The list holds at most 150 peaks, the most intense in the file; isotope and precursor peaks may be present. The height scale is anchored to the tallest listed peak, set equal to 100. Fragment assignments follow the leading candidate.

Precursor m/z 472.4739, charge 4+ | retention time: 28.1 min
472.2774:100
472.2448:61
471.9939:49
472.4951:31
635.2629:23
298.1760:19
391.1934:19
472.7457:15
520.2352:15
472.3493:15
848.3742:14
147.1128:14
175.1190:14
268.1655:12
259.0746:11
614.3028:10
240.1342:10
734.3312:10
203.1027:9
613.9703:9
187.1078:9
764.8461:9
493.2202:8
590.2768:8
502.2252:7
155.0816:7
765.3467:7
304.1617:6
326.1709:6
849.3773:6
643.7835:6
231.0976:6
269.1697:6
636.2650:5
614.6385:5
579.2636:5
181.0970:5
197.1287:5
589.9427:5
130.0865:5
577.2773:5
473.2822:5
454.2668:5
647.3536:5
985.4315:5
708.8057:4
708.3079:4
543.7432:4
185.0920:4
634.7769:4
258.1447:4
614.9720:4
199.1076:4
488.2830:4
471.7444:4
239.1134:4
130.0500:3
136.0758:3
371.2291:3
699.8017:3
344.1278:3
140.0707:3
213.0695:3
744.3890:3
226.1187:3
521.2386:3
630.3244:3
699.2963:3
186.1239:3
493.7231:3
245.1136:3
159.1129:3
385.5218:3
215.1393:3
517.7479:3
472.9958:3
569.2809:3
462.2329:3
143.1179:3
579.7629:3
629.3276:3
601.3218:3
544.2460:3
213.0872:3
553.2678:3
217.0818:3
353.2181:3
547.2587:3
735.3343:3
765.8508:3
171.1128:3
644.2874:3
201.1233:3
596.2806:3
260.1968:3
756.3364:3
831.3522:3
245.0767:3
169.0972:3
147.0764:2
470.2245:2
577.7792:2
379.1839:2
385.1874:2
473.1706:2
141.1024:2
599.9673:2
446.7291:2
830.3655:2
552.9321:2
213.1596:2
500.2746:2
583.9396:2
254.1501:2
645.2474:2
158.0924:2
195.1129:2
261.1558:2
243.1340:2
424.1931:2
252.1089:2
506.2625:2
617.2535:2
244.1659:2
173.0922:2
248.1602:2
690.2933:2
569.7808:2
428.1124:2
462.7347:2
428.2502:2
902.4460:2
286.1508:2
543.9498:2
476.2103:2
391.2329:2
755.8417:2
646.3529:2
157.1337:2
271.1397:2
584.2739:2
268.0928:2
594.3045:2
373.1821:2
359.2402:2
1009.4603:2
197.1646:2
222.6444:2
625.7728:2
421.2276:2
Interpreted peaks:
| m/z | ion |
|---|---|
| 175.1190 | y1 |
| 304.1617 | y2 |
| 391.1934 | y3 |
| 520.2352 | y4 |
| 635.2629 | y5 |
| 734.3312 | y6 |
| 848.3742 | y7 |
| 985.4315 | y8 |
| 493.2202 | y8^2 |
| 543.7432 | y9^2 |
| 579.2636 | y10^2 |
| 643.7835 | y11^2 |
| 708.3079 | y12^2 |
| 764.8461 | y13^2 |
| 552.9321 | y14^3 |
| 231.0976 | b2 |
| 601.3218 | b5 |
| 902.4460 | b8 |
| 577.2773 | b10^2 |
| 385.1874 | b10^3 |
| 158.0924 | y1-17 |
| 286.1508 | y2-18 |
| 373.1821 | y3-18 |
| 502.2252 | y4-18 |
| 252.1089 | y4-17^2 |
| 617.2535 | y5-18 |
| 830.3655 | y7-18 |
| 831.3522 | y7-17 |
| 634.7769 | y11-18^2 |
| 699.2963 | y12-18^2 |
| 755.8417 | y13-18^2 |
| 756.3364 | y13-17^2 |
| 213.0872 | b2-18 |
| 454.2668 | b4-18 |
| 203.1027 | a2 |
| 155.0816 | int. AT-18 |
| 173.0922 | int. AT |
| 215.1393 | int. LE-28 |
| 217.0818 | int. ES |
| 239.1134 | int. TH |
| 240.1342 | int. EK-18 |
| 243.1340 | int. LE |
| 245.0767 | int. DE |
| 258.1447 | int. EK |
| 353.2181 | int. EKL-18 |
| 371.2291 | int. EKL |
| 424.1931 | int. ATHN |
| 500.2746 | int. EKLE |
| 385.5218 | b10^3 13C |
| 493.7231 | y8^2 13C |
| 521.2386 | y4 13C |
| 544.2460 | y9^2 13C |
| 553.2678 | y14^3 13C |
| 577.7792 | b10^2 13C |
| 579.7629 | y10^2 13C |
| 636.2650 | y5 13C |
| 644.2874 | y11^2 13C |
| 699.8017 | y12-18^2 13C |
| 708.8057 | y12^2 13C |
| 735.3343 | y6 13C |
| 765.3467 | y13^2 13C |
| 765.8508 | y13^2 13C2 |
| 849.3773 | y7 13C |
Peptide call: TEKLEEATHNVDESER
Confidence: very high
Other contenders: n/a
Modified residues: none
Formula: C76H123N23O33
Precursor error: +0.6 ppm
Share of listed intensity explained: 36%
Protein match: Tropomyosin isoforms a/b/d/f (lev-11, Q22866)
Protein positions: 110-125
Observed mass: 1885.866 Da
Order not fixed by the main ion series: T1-E2

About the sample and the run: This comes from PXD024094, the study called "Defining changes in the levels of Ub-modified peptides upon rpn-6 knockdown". Source organism: Caenorhabditis elegans. Study of how proteasome loss changes ubiquitinated peptides in young adult Caenorhabditis elegans. Day-5 adult worms were fed control vector RNAi or rpn-6 RNAi, and diGly-modified peptides were enriched and quantified label-free. Conditions of this sample: material: whole worms; genotype: wild type; time: day 5 of adulthood; extract: diGly (K-ε-GG) peptide enrichment; treatment: vector RNAi (control). The digestion used trypsin. Which instrument and fragmentation? Q Exactive HF and HCD.